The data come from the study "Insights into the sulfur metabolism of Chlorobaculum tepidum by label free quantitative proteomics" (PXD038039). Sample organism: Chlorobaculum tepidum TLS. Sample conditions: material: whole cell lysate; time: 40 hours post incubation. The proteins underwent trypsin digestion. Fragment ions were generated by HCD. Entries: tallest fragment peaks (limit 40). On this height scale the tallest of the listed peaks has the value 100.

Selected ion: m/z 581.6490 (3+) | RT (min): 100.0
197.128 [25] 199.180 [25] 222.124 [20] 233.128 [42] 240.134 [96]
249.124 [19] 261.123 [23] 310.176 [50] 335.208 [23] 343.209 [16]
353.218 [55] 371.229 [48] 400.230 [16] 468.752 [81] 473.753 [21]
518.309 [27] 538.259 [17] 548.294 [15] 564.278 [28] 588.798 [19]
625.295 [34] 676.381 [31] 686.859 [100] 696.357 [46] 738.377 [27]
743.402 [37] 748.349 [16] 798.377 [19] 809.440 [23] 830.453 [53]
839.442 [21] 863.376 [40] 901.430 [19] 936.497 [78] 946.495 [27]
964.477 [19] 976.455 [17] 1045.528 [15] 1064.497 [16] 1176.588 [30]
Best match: EKLPVTEHIADTVYK
Certainty: very strong, 99%
Elemental formula: C79H127N19O25; Calculated monoisotopic mass: 1741.9251 Da; Intensity explained: 45%; Cleavages seen: 7 of 14; Protein: Phospho-2-dehydro-3-deoxyheptonate aldolase (aroF, Q8KDR4); Residues: 23-37; Taxon: Chlorobaculum tepidum; Measured neutral mass: 1741.925 Da; Order not fixed by the main ion series: E1-K2, P4-V5, T6-E7, A10-V13, Y14-K15
What each peak is:
310.176	y2+ +YK
696.357	y6+
809.440	y7+ +I
946.495	y8+ +H
473.753	y8++
1176.588	y10+ +TE
588.798	y10++
686.859	y12++ +PV
743.402	y13++ +L
371.229	b3+ +EKL
240.134	b2-H2O+
353.218	b3-H2O+
197.128	int PV
564.278	int PVTEH